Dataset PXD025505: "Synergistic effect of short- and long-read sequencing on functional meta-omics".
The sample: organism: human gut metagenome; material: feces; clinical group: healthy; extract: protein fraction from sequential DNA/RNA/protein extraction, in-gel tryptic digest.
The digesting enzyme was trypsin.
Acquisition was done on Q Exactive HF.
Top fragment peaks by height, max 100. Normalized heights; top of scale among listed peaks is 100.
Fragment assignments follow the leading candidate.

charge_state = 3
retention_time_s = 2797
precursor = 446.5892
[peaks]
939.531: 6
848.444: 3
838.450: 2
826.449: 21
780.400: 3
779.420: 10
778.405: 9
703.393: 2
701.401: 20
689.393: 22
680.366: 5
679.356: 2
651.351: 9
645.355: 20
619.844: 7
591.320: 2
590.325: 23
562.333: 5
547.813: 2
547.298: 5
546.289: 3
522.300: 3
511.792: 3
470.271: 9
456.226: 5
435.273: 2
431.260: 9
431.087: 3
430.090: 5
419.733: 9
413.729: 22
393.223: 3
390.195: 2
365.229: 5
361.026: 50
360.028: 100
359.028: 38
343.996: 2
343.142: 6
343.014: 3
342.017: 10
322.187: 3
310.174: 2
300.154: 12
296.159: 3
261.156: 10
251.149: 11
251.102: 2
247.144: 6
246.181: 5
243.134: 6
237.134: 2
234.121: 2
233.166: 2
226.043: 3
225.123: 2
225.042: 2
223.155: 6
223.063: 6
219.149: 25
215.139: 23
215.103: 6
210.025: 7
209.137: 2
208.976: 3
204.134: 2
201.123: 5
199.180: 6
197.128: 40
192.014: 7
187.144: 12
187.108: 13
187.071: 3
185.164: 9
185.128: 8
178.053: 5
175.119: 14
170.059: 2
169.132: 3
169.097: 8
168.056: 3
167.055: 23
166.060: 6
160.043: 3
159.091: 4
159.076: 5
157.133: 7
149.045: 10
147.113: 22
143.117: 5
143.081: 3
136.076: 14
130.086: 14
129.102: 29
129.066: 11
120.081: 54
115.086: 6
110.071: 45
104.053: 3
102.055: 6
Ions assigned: 175.119 is y1 +R, 590.325 is y5, 689.393 is y6 +V, 826.449 is y7 +H, 413.729 is y7(2+), 939.531 is y8 +L, 470.271 is y8(2+), 562.333 is y10(2+) +AL, 619.844 is y11(2+) +D, 215.103 is b2 +VD, 187.108 is a2, 110.071 is immonium H
First choice: VDALLHVSQISR, probability 0.99
Formula: C58H100N18O18
Theoretical neutral mass: 1336.7463 Da
Precursor error: -0.4 ppm
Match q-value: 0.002
Precursor neutral mass: 1336.746 Da
Residues the ladder does not order: A3-L4, S8-S11